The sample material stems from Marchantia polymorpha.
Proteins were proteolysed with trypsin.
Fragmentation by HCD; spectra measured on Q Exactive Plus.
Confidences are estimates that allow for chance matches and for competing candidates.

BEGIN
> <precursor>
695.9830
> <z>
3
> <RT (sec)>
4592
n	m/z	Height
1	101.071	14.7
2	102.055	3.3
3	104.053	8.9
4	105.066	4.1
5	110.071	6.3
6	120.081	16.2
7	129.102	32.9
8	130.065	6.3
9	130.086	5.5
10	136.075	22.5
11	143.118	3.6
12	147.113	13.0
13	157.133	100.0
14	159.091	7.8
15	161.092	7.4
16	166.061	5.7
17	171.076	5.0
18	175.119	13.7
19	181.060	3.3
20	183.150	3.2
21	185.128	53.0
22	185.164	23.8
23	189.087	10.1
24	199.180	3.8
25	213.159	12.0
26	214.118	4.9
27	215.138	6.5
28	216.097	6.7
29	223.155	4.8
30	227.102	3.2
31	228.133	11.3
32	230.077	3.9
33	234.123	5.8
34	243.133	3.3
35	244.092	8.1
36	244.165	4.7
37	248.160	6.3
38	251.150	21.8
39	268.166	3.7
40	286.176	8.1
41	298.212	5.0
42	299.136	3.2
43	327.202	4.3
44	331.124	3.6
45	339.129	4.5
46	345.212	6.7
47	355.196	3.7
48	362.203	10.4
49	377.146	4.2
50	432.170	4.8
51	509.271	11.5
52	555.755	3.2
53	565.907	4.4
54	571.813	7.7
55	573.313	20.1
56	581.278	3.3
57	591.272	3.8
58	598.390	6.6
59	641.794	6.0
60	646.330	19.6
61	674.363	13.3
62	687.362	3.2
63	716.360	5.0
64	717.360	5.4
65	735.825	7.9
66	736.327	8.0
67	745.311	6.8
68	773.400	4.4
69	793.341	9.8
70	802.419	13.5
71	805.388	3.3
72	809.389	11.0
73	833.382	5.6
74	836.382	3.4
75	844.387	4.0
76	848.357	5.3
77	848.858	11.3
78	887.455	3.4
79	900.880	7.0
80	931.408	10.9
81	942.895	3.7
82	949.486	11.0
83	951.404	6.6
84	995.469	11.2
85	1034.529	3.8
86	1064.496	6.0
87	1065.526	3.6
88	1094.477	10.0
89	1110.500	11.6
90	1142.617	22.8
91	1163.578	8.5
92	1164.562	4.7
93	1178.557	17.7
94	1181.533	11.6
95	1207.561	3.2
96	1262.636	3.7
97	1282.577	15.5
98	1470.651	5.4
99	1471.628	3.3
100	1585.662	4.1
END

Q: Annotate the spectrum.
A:
y1 +K	147.113
y2 +T	248.160
y3 +N	362.203
y4 +F	509.271
y5 +H	646.330
y6 +Y	809.389
y7 +W	995.469
y8 +D	1110.500
y8 2+	555.755
y9 +A	1181.533
y9 2+	591.272
y10 +T	1282.577
y10 2+	641.794
y12 +GM	1470.651
y12 2+	735.825
y13 +D	1585.662
y13 2+	793.341
y15 2+ +SQ	900.880
y16 2+ +T	951.404
b2 +AI	185.128
b3 +T	286.176
y1-H2O	129.102
y1-NH3	130.086
y14-H2O 2+	848.357
y14-NH3 2+	848.858
y16-NH3 2+	942.895
b3-H2O	268.166
b4-H2O	355.196
a2	157.133
internal-TS-CO	161.092
internal-TS-H2O	171.076
internal-TS	189.087
internal-IT	215.138
internal-SQ	216.097
internal-QD	244.092
internal-SQD	331.124
internal-TSQD	432.170
Q immonium	101.071
M immonium	104.053
H immonium	110.071
F immonium	120.081
Y immonium	136.075
W immonium	159.091
y12 2+ 13C	736.327

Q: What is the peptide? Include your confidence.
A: AITSQDGMTADWYHFNTK (prob. 0.99)

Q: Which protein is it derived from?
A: GMP synthase [glutamine-hydrolyzing] (AXG93_1200s1670, A0A176WLP6), residues 489 to 506.

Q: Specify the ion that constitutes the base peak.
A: The signal at m/z 157.133 is annotated a2: the first 2 residues (AI), charge 1+, minus CO.

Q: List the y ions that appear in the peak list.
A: y1, y2, y3, y4, y5, y6, y7, y8, y9, y10, y12, y13, y15 and y16.